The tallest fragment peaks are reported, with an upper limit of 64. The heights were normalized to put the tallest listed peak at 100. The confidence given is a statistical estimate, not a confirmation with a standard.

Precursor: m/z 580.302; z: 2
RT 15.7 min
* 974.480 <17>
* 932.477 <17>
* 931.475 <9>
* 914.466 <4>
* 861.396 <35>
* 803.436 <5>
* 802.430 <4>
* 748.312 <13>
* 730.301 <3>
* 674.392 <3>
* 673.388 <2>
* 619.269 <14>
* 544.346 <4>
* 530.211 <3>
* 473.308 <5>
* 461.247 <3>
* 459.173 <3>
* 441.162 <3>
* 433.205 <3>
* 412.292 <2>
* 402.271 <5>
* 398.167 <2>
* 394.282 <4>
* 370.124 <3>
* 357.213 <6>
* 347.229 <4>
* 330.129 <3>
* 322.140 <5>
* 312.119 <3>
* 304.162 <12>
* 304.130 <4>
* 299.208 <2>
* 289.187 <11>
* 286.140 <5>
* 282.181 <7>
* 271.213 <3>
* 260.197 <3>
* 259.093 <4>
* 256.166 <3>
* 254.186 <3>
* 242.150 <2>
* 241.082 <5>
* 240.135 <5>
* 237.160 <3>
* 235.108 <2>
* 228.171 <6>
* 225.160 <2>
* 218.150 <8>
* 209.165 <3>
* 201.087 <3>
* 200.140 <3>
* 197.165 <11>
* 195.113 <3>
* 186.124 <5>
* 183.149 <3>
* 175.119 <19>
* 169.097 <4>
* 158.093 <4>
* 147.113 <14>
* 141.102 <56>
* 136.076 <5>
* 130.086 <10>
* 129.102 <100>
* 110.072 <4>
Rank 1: K(cam)LLEGEEER
Certainty: 70%
Lower-ranked matches: (cam)-KLLEGEEER (20%)
The fragments leave the site open.
Fragment matches under the best match: 175.12: y1, 304.16: y2, 433.21: y3, 619.27: y5, 748.31: y6, 861.40: y7, 974.48: y8, 299.21: b2, 412.29: b3, 158.09: y1-NH3, 730.30: y6-H2O, 282.18: b2-NH3, 394.28: b3-H2O, 271.21: a2

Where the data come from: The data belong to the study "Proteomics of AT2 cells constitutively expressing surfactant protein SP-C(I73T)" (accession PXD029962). Source organism: Mus musculus. Proteomic comparison of isolated lung alveolar type 2 cells from postnatal day 21 mice. Mice carry the surfactant protein C I73T knock-in mutation, with or without AT2-specific Emc3 deletion, and are compared with controls. The aim is to see how Emc3 loss changes the proteome altered by the mutation. Sample conditions: strain: C57BL/6J; material: isolated lung alveolar type 2 cells; genotype: wild type (WT/CreERT). The proteins were cleaved with trypsin. Instrument: Q Exactive HF; fragmentation: HCD.